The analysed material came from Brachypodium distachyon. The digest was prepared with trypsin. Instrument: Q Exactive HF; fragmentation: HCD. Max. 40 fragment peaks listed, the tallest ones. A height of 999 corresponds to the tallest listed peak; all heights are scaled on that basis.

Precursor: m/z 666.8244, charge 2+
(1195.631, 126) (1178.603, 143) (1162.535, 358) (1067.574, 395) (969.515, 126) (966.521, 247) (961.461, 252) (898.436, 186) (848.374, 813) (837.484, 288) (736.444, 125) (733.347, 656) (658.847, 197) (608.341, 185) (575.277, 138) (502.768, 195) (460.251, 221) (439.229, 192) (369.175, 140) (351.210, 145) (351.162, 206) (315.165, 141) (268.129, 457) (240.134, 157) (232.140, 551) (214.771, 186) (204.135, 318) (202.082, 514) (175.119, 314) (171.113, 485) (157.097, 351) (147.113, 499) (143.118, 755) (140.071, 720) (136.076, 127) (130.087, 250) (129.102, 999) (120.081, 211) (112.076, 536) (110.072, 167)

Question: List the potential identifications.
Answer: AVSNLDGTDLDGR
Conf.: very high
Next best: n/a

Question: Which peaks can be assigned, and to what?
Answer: 175.119 -> y1 | 232.140 -> y2 | 460.251 -> y4 | 575.277 -> y5 | 733.347 -> y7 | 848.374 -> y8 | 961.461 -> y9 | 1162.535 -> y11 | 171.113 -> b2 | 240.134 -> b3-H2O | 143.118 -> a2 | 315.165 -> int. SNL

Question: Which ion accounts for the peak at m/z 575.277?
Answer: m/z 575.277 is labelled y5, which refers to the last 5 residues (DLDGR), charge 1+.

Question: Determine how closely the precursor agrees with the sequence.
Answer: The theoretical m/z is 666.8231, which gives an error of +1.9 ppm.